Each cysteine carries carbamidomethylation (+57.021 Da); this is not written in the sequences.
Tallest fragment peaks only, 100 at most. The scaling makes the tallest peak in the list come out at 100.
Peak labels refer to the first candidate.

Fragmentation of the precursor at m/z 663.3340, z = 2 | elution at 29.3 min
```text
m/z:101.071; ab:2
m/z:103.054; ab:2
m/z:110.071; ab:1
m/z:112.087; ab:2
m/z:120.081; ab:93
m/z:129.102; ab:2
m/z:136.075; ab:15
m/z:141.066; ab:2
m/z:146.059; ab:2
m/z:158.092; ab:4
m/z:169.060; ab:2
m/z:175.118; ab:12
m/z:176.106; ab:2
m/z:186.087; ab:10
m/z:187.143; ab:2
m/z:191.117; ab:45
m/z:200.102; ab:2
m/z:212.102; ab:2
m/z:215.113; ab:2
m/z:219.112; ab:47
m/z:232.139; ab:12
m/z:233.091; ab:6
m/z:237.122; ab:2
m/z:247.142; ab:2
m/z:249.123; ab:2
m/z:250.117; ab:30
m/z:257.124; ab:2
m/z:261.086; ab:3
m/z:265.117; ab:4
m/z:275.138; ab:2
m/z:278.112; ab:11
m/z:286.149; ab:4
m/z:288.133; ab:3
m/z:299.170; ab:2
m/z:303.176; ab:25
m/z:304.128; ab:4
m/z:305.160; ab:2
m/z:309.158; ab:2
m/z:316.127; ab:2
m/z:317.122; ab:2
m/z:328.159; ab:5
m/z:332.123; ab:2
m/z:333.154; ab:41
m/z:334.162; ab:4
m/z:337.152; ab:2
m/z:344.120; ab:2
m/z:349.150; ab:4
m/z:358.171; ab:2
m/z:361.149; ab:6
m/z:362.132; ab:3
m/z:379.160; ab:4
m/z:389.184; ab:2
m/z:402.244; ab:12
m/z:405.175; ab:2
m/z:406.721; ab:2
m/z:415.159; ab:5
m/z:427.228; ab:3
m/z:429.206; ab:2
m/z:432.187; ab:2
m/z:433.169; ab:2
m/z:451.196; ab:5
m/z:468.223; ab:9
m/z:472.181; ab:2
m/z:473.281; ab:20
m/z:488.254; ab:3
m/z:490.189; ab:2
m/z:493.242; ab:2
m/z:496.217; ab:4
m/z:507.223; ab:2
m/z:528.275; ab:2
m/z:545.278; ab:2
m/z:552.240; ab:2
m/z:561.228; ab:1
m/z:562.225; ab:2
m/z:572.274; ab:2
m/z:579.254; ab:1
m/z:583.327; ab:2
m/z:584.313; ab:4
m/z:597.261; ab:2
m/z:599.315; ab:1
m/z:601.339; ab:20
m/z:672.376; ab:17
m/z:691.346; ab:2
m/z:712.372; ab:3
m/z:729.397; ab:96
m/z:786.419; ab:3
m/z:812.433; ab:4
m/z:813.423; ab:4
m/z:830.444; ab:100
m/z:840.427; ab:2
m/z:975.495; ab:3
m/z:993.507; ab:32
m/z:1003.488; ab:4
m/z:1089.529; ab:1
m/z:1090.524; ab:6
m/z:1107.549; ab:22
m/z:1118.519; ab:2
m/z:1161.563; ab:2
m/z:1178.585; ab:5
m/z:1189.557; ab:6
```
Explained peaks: imm Q = 101.071, imm R-NH3 = 112.087, imm F = 120.081, imm Y = 136.075, y1-NH3 = 158.092, y1 = 175.118, internal AN = 186.087, a2 = 191.117, internal AQ = 200.102, y2-NH3 = 215.113, b2 = 219.112, y2 = 232.139, internal YT-CO = 237.122, internal NY-CO = 250.117, internal GAQ = 257.124, internal YT = 265.117, internal NY = 278.112, y3-NH3 = 286.149, internal QAV = 299.170, y3 = 303.176, a3 = 305.160, b3-NH3 = 316.127, internal GAQA = 328.159, b3 = 333.154, internal ANY = 349.150, internal TGAQ = 358.171, internal NYT-H2O = 361.149, internal NYT = 379.160, y4 = 402.244, y9-H2O(2+) = 406.721, a4 = 468.223, y5 = 473.281, y10-H2O(2+) = 488.254, b4 = 496.217, y11-H2O(2+) = 545.278, b5-H2O = 579.254, y6-NH3 = 584.313, b5 = 597.261, y6 = 601.339, y7 = 672.376, y8-NH3 = 712.372, y8 = 729.397, y9-H2O = 812.433, y9-NH3 = 813.423, y9 = 830.444, y10-H2O = 975.495, y10 = 993.507, y11-H2O = 1089.529, y11-NH3 = 1090.524, y11 = 1107.549, y12-NH3 = 1161.563, y12 = 1178.585
Best candidate: FANYTGAQAVAGR
Chance of being right: 99%
Chemical formula: C58H88N18O18; Monoisotopic mass: 1324.6524 Da; Precursor mass error: +0.8 ppm; Share of listed intensity explained: 87%; Bonds covered: 12 of 12; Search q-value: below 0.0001; From protein: 40S ribosomal protein SA (PTTT1_LOCUS25062, A0A8J9T479); Neutral mass: 1324.653 Da; Residues the ladder does not order: none

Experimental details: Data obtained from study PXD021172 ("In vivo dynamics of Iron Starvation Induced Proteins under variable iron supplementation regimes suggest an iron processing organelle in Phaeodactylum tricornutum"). Organism of origin: Phaeodactylum tricornutum. Conditions of this sample: material: cells. Peptides were produced with trypsin as the protease. Instrument: Q Exactive Plus.